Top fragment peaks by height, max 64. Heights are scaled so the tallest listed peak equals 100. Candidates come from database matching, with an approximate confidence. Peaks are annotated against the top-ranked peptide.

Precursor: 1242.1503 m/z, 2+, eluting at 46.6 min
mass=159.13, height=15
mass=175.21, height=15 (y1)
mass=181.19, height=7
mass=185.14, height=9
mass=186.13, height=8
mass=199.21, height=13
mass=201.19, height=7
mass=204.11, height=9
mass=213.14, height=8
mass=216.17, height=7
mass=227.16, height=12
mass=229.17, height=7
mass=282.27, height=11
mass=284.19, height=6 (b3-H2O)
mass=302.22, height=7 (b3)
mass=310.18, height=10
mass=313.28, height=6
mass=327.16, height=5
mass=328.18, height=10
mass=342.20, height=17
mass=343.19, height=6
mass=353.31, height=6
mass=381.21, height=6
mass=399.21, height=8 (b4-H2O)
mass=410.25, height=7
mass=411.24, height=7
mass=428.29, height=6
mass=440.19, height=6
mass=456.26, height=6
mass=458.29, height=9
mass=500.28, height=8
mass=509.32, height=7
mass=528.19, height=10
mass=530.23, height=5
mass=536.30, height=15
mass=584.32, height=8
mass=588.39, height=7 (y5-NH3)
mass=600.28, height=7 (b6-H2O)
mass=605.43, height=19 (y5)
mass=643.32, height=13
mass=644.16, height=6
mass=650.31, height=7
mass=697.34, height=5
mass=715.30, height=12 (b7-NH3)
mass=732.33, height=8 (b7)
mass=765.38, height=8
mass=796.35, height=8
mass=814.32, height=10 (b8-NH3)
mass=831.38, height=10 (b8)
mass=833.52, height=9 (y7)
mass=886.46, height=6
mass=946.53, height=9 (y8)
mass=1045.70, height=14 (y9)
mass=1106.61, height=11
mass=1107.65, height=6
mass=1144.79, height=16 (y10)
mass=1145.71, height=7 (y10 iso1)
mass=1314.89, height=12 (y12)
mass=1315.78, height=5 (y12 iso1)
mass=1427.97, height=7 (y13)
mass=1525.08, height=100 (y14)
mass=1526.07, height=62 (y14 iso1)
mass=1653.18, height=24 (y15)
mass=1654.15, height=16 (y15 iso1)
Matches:
1. N[+0.9840]GEDSNNVKPLAVVVLNNPGIYR (prob. 90%)
Mass error: +1.8 ppm; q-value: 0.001; From protein: Translocon-associated protein subunit delta (LOC552227, A0A7M7RBD1); Observed mass: 2482.286 Da

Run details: Source organism: Apis mellifera. The sample: material: hemocytes; extract: cell-surface tryptic shaving peptides. Proteins were cut into peptides with trypsin. These are HCD spectra acquired on Orbitrap Exploris 240. MS2 resolution: low (0.5 m/z tolerance).